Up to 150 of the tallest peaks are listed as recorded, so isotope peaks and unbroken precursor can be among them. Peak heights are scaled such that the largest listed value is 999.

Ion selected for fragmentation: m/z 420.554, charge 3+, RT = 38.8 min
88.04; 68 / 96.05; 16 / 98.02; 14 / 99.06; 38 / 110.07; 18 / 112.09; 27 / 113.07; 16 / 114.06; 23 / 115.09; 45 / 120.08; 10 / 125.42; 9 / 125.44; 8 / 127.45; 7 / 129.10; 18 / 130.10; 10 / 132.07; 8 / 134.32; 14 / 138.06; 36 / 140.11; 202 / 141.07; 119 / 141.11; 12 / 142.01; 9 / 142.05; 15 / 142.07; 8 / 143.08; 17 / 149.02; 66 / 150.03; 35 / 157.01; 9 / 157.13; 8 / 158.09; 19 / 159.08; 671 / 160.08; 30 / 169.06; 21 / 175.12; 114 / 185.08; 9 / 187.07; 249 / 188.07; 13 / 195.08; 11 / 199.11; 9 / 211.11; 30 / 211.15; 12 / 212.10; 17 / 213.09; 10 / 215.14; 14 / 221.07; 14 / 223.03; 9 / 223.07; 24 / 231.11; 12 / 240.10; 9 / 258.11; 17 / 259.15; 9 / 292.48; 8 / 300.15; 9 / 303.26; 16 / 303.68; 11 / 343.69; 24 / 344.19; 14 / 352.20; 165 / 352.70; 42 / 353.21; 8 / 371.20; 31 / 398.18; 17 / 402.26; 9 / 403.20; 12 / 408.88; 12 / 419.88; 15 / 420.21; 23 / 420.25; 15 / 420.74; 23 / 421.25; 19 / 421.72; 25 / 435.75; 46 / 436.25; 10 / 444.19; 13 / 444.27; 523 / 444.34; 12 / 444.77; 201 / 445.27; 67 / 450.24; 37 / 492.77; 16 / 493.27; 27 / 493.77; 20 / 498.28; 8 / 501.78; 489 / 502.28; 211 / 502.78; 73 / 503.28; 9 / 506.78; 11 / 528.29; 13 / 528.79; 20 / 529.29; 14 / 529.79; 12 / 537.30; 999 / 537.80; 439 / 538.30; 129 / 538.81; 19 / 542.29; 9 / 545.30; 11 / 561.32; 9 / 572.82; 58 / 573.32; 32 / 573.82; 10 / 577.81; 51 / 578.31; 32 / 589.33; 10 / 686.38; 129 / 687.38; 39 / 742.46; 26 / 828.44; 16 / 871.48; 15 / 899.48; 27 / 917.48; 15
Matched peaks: 88.04 (a1), 112.09 (immonium R-NH3), 115.09 (AA-CO internal), 120.08 (immonium F), 143.08 (AA internal), 158.09 (y1-NH3), 159.08 (a2), 160.08 (a2 iso1), 169.06 (b2-H2O), 175.12 (y1), 187.07 (b2), 188.07 (b2 iso1), 240.10 (b3-H2O), 258.11 (b3), 300.15 (DK[Propionyl] internal), 303.68 (y5++), 343.69 (y6-NH3++), 344.19 (y6-NH3++ iso1), 352.20 (y6++), 352.70 (y6++ iso1), 353.21 (y6++ iso2), 371.20 (ADK[Propionyl] internal), 435.75 (y7-NH3++), 436.25 (y7-NH3++ iso1), 444.27 (y7++), 444.77 (y7++ iso1), 445.27 (y7++ iso2), 450.24 (y4), 492.77 (y8-H2O++), 493.27 (y8-NH3++), 493.77 (y8-NH3++ iso1), 501.78 (y8++), 502.28 (y8++ iso1), 502.78 (y8++ iso2), 503.28 (y8++ iso3), 528.29 (y9-H2O++), 528.79 (y9-NH3++), 529.29 (PRGFA internal), 537.30 (y9++), 537.80 (y9++ iso1), 538.30 (y9++ iso2), 538.81 (y9++ iso3), 572.82 (y10++), 573.32 (y10++ iso1), 573.82 (y10++ iso2), 686.38 (y6-NH3), 687.38 (y6-NH3 iso1)
Candidates:
#1 DAADK[Propionyl]PRGFAR | 90%
PTMs: propionylation on K5
Chemical formula: C54H86N18O17
Theoretical neutral mass: 1258.6418 Da
Share of listed intensity explained: 79%
Cleavages seen: 8 of 10
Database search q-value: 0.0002
From protein: Chromobox protein homolog 3 (CBX3, Q13185)
Position in protein: 109-119
Neutral mass: 1258.640 Da
Order taken from the database: G8-A10

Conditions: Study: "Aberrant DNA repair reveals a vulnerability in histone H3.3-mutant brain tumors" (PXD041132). Sample source (organism): Homo sapiens. Total extracts run on SDS-PAGE; histone and SNAP-H3.3 bands excised, propionylated, trypsin digested, C8 StageTip cleaned; C18 nanoLC 50-min gradient, Q Exactive HF DDA top10. Experimental condition: strain: U2OS; material: cells (histone gel bands from total extract). Proteolysis was carried out with trypsin. Fragmentation by HCD; spectra measured on Q Exactive HF.